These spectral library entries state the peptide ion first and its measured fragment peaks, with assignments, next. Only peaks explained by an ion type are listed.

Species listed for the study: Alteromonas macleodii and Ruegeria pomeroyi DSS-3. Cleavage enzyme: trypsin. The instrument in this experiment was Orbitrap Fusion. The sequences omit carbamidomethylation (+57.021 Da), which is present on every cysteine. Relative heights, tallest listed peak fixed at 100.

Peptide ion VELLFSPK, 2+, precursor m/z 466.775
157.0967: 3 [int(SP-28)]
185.0917: 4 [int(SP)]
199.1803: 15 [int(LL-28)]
201.1231: 100 [a2]
215.1384: 7 [int(EL-28)]
225.1217: 2 [int(EL-18)]
226.1546: 17 [y2-18]
227.1754: 14 [int(LL)]
229.1179: 81 [b2]
233.1644: 3 [int(LF-28)]
235.1076: 7 [int(FS)]
243.1317: 9 [int(EL)]
244.1652: 96 [y2]
261.1592: 5 [int(LF)]
313.1859: 5 [y3-18]
330.1792: 3 [int(LFS-18)]
331.1969: 45 [y3]
338.2074: 3 [int(ELL-18)]
342.2025: 11 [b3]
348.1914: 3 [int(LFS)]
356.2191: 5 [int(ELL)]
374.2433: 4 [int(LLF)]
460.2550: 12 [y4-18]
461.2740: 5 [int(LLFS)]
478.2659: 30 [y4]
591.3490: 27 [y5]
686.4234: 5 [y6-18]
704.4326: 69 [y6]
815.4646: 10 [y7-18]
833.4749: 30 [y7]
How sure: secure